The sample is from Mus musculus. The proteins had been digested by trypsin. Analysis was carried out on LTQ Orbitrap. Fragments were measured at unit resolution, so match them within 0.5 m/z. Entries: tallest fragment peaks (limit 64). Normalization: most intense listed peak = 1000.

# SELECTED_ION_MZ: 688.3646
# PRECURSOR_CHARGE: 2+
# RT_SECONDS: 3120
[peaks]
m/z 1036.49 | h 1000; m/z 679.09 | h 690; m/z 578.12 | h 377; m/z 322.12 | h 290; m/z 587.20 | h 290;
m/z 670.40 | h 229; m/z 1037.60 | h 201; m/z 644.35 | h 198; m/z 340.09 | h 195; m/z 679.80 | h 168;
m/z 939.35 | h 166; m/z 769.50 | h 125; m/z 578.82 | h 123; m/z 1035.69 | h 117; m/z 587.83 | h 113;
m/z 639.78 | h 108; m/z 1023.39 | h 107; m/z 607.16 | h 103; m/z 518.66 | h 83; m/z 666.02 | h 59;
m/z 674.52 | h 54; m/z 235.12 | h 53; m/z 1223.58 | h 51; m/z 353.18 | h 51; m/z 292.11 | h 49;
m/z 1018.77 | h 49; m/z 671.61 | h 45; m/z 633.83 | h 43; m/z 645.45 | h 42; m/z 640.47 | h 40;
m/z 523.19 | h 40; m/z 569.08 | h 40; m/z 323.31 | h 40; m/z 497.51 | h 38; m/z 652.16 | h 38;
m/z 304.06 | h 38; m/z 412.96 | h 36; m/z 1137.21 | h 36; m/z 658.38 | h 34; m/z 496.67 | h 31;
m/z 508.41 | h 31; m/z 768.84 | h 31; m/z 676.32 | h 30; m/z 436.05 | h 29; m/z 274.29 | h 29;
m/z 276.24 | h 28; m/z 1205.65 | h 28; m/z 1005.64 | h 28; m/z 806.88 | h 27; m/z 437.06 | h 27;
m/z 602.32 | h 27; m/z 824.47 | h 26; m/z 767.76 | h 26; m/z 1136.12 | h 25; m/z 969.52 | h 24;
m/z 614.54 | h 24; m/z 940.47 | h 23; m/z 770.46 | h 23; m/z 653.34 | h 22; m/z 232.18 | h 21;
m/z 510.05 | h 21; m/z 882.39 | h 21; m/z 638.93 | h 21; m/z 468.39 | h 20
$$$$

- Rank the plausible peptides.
  SDHPGISITDLSK[Label:13C(6)] (99%)

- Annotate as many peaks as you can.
  - b3-H2O, 322.12
- b3, 340.09
- y3, 353.18
- b4, 437.06
- y10++, 518.66
- y11-H2O++, 578.12
- y11++, 587.20
- b6, 607.16
- b7-H2O, 676.32
- parent-H2O++, 679.09
- y7, 769.50
- y7 isotope, 770.46
- y8, 882.39
- y9, 939.35
- y9 isotope, 940.47
- b10, 1023.39
- y10, 1036.49
- y10 isotope, 1037.60
- b12-H2O, 1205.65
- b12, 1223.58

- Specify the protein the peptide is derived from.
  FACT complex subunit SSRP1 (Ssrp1, Q08943), residues 567 to 579.

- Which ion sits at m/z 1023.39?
  mz=1023.39; ion=b10; description=the first 10 residues (SDHPGISITD), charge 1+